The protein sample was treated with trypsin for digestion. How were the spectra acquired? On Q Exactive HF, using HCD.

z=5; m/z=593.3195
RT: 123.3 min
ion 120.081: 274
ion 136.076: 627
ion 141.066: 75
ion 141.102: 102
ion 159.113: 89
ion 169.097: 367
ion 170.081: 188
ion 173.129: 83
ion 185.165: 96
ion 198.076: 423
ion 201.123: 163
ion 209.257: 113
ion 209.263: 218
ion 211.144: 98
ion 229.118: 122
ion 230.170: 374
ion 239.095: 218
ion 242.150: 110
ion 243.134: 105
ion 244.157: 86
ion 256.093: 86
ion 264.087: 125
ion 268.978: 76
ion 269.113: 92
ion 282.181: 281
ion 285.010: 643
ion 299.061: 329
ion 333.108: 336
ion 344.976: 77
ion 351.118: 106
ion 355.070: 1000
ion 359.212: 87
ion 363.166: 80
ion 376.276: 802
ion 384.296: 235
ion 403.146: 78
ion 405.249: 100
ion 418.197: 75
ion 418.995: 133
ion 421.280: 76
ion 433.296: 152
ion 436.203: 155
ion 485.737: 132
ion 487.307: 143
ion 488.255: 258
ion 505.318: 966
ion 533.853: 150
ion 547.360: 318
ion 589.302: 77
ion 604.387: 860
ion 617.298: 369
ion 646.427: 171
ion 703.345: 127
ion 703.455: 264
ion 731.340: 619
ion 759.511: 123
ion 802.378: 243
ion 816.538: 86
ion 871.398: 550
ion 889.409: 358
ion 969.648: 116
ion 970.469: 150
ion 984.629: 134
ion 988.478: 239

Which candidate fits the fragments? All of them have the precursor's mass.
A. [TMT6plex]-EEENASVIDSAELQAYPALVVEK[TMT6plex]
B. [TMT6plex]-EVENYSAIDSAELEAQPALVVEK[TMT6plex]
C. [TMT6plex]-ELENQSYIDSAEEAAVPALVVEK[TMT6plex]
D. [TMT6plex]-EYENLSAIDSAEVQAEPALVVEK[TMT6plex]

Option A. Count of matched b and y ions: 13 for A, 7 for B, 7 for C and 7 for D.

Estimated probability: 99%
Peak assignments: y1 +K[TMT6plex] (376.276), y2 +E (505.318), y3 +V (604.387), y4 +V (703.455), y5 +L (816.538), y7 +PA (984.629), b1 +[TMT6plex]-E (359.212), b2 +E (488.255), b3 +E (617.298), b4 +N (731.340), b5 +A (802.378), b6 +S (889.409), b7 +V (988.478), y2-H2O (487.307), y2-H2O 2+ (244.157), b6-H2O (871.398), b7-H2O (970.469), a3 (589.302), a4 (703.345), internal PA-CO (141.102), internal PA (169.097), internal ID-CO (201.123), internal ID (229.118), internal LQ (242.150), internal EL (243.134), internal PAL (282.181), internal QAY (363.166), internal DSAE (403.146), imm Y (136.076), cleaved tag (230.170)